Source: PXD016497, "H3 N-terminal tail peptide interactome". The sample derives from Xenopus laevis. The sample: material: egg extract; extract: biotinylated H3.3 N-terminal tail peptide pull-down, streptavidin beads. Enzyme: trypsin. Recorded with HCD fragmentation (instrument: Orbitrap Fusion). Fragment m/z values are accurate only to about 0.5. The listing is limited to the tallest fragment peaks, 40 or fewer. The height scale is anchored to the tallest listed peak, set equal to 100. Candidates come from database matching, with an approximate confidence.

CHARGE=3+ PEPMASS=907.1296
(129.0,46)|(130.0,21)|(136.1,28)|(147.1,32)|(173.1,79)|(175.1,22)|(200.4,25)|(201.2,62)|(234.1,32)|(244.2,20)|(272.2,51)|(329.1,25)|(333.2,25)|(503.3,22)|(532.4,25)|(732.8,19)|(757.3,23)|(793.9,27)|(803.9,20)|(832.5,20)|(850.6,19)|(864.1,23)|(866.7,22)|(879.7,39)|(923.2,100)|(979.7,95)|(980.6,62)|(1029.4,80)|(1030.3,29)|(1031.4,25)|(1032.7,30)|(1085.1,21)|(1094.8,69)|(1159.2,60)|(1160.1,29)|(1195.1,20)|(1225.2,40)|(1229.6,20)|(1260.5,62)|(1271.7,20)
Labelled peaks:
* 147.1 = y1
* 234.1 = y2
* 333.2 = y3
* 503.3 = y5
* 1229.6 = y12
* 793.9 = y15^2+
* 879.7 = y17^2+
* 923.2 = y18^2+
* 979.7 = y19^2+
* 1029.4 = y20^2+
* 1094.8 = y21^2+
* 1159.2 = y22^2+
* 1260.5 = y24^2+
* 201.2 = b2
* 272.2 = b3
* 532.4 = b5
* 173.1 = a2
* 244.2 = a3
Possible identities: {"SLAMEMVLSGDRISAQEAQQAGLVSK": 0.99}
Modifications: none | Mass error: -0.4 ppm | Bonds covered: 14 of 25 | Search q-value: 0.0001